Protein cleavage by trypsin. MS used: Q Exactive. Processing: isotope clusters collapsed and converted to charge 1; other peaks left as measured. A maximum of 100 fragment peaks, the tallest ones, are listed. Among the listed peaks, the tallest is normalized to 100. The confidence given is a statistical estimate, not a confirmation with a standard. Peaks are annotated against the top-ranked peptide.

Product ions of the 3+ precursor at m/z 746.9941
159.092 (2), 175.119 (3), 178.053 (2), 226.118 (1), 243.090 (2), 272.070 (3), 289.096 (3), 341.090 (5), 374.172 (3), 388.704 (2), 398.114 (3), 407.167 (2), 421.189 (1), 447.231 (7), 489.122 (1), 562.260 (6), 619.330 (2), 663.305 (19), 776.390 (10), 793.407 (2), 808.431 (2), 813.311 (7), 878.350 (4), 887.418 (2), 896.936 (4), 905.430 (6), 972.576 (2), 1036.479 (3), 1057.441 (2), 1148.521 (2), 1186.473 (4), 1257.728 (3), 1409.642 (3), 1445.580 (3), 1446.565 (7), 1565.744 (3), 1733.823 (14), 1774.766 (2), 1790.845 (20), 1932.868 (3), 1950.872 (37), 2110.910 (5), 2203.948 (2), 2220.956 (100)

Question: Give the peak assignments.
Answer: [(175.12, "y1"), (447.23, "y4"), (562.26, "y5"), (663.31, "y6"), (776.39, "y7"), (388.70, "y7²⁺"), (905.43, "y8"), (1036.48, "y9"), (1409.64, "y12"), (1565.74, "y13"), (1733.82, "y15"), (1790.85, "y16"), (1950.87, "y17"), (2110.91, "y18"), (289.10, "b2"), (887.42, "y8-H2O"), (1932.87, "y17-H2O"), (272.07, "b2-NH3"), (489.12, "b4-NH3"), (813.31, "b7-NH3"), (407.17, "b7-NH3²⁺"), (1057.44, "b9-NH3"), (1186.47, "b10-NH3"), (1445.58, "b12-H2O"), (1446.57, "b12-NH3"), (226.12, "int. GPA"), (374.17, "int. PFE")]

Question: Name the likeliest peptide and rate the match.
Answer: QC[Carbamidomethyl]C[Carbamidomethyl]GPARPFEMEITDNTGR
Confidence: secure

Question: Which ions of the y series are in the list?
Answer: y1, y4, y5, y6, y7, y8, y9, y12, y13, y15, y16, y17 and y18.